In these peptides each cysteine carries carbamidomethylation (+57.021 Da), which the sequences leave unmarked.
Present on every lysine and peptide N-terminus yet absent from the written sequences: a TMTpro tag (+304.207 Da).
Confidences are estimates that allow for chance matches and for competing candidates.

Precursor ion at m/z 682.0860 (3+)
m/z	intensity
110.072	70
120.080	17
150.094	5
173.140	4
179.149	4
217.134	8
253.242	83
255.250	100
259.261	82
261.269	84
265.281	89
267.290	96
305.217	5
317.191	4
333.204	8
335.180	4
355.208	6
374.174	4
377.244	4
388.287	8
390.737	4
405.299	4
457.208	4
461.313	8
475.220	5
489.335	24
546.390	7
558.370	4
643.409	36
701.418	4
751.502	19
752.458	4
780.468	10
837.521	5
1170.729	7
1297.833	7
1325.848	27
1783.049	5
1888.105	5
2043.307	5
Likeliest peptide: ALPGHLKPFETLL 65%
Measured neutral mass: 2043.236 Da
Explained peaks: 701.418 y9^2+, 489.335 b2 +AL, 643.409 b4 +PG, 780.468 b5 +H, 390.737 b5^2+, 1325.848 b7 +LK, 1783.049 b11-NH3, 475.220 internal-PFET, 837.521 internal-PGHLK, 110.072 Imm-H, 120.080 Imm-F

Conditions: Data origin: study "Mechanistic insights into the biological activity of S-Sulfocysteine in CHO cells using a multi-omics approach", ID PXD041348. Source organism: Cricetulus griseus. Sample details: run type: fraction series; strain: CHO-K1 GS; material: cells; extract: tryptic peptides, high pH reversed-phase fraction; fraction: fraction 4. Protease: trypsin. Data were collected on timsTOF Pro.